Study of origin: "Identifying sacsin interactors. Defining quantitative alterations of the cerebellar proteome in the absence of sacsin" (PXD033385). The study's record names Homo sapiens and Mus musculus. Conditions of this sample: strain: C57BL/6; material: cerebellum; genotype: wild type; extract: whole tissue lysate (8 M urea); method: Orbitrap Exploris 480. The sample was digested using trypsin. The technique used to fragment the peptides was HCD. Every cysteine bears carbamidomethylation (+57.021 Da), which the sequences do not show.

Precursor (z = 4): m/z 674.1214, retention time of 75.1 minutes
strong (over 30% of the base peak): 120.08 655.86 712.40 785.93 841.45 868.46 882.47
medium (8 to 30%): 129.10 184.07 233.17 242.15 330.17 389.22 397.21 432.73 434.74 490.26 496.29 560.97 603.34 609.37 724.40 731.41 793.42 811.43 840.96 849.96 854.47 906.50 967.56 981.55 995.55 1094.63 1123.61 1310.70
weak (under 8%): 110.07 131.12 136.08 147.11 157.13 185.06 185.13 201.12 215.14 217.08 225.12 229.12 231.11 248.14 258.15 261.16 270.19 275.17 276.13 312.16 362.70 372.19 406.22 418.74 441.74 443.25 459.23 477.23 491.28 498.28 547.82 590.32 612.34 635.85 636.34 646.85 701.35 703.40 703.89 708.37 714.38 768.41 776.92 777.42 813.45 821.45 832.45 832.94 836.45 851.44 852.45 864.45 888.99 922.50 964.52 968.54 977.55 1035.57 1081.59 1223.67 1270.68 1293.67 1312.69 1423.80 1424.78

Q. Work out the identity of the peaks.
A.
- 147.11: y1+ +K
- 275.17: y2+ +Q
- 389.22: y3+ +N
- 490.26: y4+ +T
- 603.34: y5+ +L
- 731.41: y6+ +Q
- 868.46: y7+ +H
- 434.74: y7++
- 981.55: y8+ +I
- 491.28: y8++
- 1094.63: y9+ +I
- 547.82: y9++
- 1223.67: y10+ +E
- 612.34: y10++
- 1310.70: y11+ +S
- 655.86: y11++
- 712.40: y12++ +I
- 785.93: y13++ +F
- 849.96: y14++ +Q
- 906.50: y15++ +L
- 270.19: b2+ +RL
- 496.29: b4+ +PE
- 609.37: b5+ +I
- 724.40: b6+ +D
- 362.70: b6++
- 811.43: b7+ +S
- 406.22: b7++
- 882.47: b8+ +A
- 441.74: b8++
- 995.55: b9+ +L
- 498.28: b9++
- 1123.61: b10+ +Q
- 1270.68: b11+ +F
- 635.85: b11++
- 129.10: y1-H2O+
- 258.15: y2-NH3+
- 372.19: y3-NH3+
- 714.38: y6-NH3+
- 851.44: y7-NH3+
- 964.52: y8-NH3+
- 1293.67: y11-NH3+
- 646.85: y11-H2O++
- 703.40: y12-H2O++
- 703.89: y12-NH3++
- 776.92: y13-H2O++
- 777.42: y13-NH3++
- 840.96: y14-H2O++
- 841.45: y14-NH3++
- 793.42: b7-H2O+
- 397.21: b7-H2O++
- 864.45: b8-H2O+
- 432.73: b8-H2O++
- 977.55: b9-H2O+
- 854.47: a8+
- 967.56: a9+
- 157.13: internal-AL-CO
- 185.13: internal-AL
- 201.12: internal-IS
- 215.14: internal-LT
- 217.08: internal-SE
- 229.12: internal-ID
- 233.17: internal-FI-CO
- 242.15: internal-LQ
- 248.14: internal-QF-CO
- 261.16: internal-FI
- 276.13: internal-QF
- 312.16: internal-ISE-H2O
- 330.17: internal-ISE
- 443.25: internal-ISEI
- 477.23: internal-FISE
- 110.07: imm. H
- 120.08: imm. F
- 636.34: b11++ 13C

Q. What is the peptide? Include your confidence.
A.
1. RLPEIDSALQFISEIIHQLTNQK: 99%

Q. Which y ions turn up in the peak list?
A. y1, y2, y3, y4, y5, y6, y7, y8, y9, y10, y11, y12, y13, y14 and y15.

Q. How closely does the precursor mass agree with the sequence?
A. The mass error is +0.6 ppm, as the calculated m/z is 674.1210.

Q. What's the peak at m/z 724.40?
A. The peak at m/z 724.40 is assigned to b6+, which represents the first 6 residues (RLPEID), charge 1+.